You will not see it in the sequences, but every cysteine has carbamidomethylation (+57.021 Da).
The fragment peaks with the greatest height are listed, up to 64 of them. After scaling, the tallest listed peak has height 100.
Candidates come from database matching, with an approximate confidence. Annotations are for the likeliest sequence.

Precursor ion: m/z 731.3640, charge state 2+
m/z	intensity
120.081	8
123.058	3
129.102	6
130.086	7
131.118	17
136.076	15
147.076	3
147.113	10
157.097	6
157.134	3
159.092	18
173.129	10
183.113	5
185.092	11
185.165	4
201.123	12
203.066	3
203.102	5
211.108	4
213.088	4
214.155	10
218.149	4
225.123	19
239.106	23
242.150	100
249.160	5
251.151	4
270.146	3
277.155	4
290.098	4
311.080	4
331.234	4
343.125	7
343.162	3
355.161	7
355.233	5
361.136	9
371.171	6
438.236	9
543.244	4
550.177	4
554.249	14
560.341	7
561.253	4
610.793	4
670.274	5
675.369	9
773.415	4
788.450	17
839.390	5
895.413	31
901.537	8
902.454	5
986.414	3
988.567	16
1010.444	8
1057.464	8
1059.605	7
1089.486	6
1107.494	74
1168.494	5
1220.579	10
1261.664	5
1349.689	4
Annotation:
147.113,y1 +K
438.236,y4 +SGF
371.171,y7++ +TSD
895.413,y9 +GP
1010.444,y10 +D
1107.494,y11 +P
554.249,y11++
1220.579,y12 +I
610.793,y12++
242.150,b2 +LQ
355.233,b3 +I
129.102,y1-H2O
130.086,y1-NH3
277.155,y2-NH3
1089.486,y11-H2O
225.123,b2-NH3
214.155,a2
185.092,internal-PD-CO
203.066,internal-SD
213.088,internal-PD
290.098,internal-SDS
343.162,internal-GPTS
120.081,Imm-F
Candidate: LQIPDGPTSDSGFK, probability 99%
Mods: none
Calculated monoisotopic mass: 1460.7147 Da
Error: -0.9 ppm
Cleavages seen: 7 of 13
Organism: Homo sapiens
Measured neutral mass: 1460.713 Da

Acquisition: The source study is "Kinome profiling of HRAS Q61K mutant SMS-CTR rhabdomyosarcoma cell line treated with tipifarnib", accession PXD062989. Sampled organism(s): Homo sapiens. Recorded for this sample: strain: SMS-CTR; material: rhabdomyosarcoma cell line; genotype: HRAS Q61K mutant; extract: multiplexed kinase inhibitor bead enrichment. The protease here was trypsin. These are HCD spectra acquired on Q Exactive HF.